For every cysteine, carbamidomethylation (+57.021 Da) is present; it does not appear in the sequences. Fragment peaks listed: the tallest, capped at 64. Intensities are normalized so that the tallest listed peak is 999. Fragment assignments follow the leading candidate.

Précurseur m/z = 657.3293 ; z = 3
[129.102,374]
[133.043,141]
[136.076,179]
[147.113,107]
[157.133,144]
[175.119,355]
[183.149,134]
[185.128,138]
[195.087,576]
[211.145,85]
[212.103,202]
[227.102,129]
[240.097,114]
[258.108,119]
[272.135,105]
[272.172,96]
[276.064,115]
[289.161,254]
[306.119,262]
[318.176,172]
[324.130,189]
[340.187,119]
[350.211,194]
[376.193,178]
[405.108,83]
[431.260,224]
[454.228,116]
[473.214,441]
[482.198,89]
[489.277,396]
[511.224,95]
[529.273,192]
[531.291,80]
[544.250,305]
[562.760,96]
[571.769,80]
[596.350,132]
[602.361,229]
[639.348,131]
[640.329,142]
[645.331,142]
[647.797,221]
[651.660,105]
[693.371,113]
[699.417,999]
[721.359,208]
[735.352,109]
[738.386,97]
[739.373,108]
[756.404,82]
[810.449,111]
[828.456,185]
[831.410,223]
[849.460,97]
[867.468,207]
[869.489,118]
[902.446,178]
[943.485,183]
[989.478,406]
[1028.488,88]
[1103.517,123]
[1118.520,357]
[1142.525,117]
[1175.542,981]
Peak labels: 699.417 [y6], 489.277 [y4], 175.119 [y1], 289.161 [y2], 602.361 [y5], 721.359 [b6-H2O], 867.468 [b7], 350.211 [y6^2+], 828.456 [y7], 943.485 [y8], 376.193 [y3], 133.043 [C(cam) immonium], 1103.517 [y9], 258.108 [b2], 340.187 [int(EPI)], 1142.525 [b9], 240.097 [b2-H2O], 810.449 [y7-H2O], 739.373 [b6], 272.135 [y2-NH3], 651.660 [precursor-NH3^3+], 849.460 [b7-H2O], 562.760 [b9-H2O^2+], 511.224 [b4-H2O], 405.108 [int(CDE)], 571.769 [b9^2+]
Assignment: EQDRPLKCDEPILSNR, 99%
Mods: only the fixed ones
Calculated mass: 1968.9687 Da
Intensity explained: 39%
From protein: Phosphatidylethanolamine-binding protein 1 (PEBP1, P30086)
Organism: Homo sapiens
Observed mass: 1968.966 Da

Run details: Species of origin: Homo sapiens. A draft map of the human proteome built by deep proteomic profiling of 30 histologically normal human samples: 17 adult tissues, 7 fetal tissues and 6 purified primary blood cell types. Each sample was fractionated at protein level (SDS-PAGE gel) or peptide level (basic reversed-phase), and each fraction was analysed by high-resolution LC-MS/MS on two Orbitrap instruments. Recorded for this sample: clinical group: histologically normal; time: fetal; material: heart; extract: basic reversed-phase peptide fractionation; method: basic reversed-phase fractionation, LTQ Orbitrap Elite; fraction: 08. The fragments were produced by HCD.